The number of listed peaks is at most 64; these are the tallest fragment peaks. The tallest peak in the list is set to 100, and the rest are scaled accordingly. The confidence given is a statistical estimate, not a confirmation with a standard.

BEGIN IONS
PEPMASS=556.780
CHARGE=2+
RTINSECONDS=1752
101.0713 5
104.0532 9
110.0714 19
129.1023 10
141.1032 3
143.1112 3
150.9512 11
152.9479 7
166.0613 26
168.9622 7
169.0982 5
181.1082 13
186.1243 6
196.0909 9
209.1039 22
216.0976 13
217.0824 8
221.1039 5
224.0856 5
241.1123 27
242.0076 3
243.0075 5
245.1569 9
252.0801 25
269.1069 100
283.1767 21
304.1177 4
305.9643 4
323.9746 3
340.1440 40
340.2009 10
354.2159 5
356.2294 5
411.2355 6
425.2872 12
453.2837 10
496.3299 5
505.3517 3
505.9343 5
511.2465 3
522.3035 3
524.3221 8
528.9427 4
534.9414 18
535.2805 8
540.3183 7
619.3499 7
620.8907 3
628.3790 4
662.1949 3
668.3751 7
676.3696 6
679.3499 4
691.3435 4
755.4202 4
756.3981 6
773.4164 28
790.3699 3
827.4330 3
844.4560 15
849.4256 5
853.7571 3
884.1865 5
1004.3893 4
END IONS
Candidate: MHAPGKGLSQS (90%)
PTMs: none
Theoretical neutral mass: 1111.5444 Da
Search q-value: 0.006
Source protein: Small ribosomal subunit protein uS15 (RPS13, P62277)
Taxon: Homo sapiens
Interpreted peaks:
619.35 → y6
676.37 → y7
773.42 → y8
844.46 → y9
269.11 → b2
340.14 → b3
216.10 → y2-H2O
217.08 → y2-NH3
304.12 → y3-NH3
756.40 → y8-NH3
827.43 → y9-NH3
241.11 → a2
141.10 → int AP-CO
169.10 → int AP
181.11 → int HA-CO
186.12 → int GK
209.10 → int HA
283.18 → int PGK
340.20 → int PGKG
354.22 → int APGK
356.23 → int GKGL
453.28 → int PGKGL
540.32 → int PGKGLS
101.07 → imm Q
104.05 → imm M
110.07 → imm H

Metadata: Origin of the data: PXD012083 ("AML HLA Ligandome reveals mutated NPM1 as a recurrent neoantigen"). The biological source of the sample is Homo sapiens. Conditions of this sample: material: peripheral blood mononuclear cells; clinical group: acute myeloid leukemia; extract: HLA-bound peptides (immunoprecipitation). Measurement was carried out with no protease digestion. Tandem mass spectra were obtained by HCD.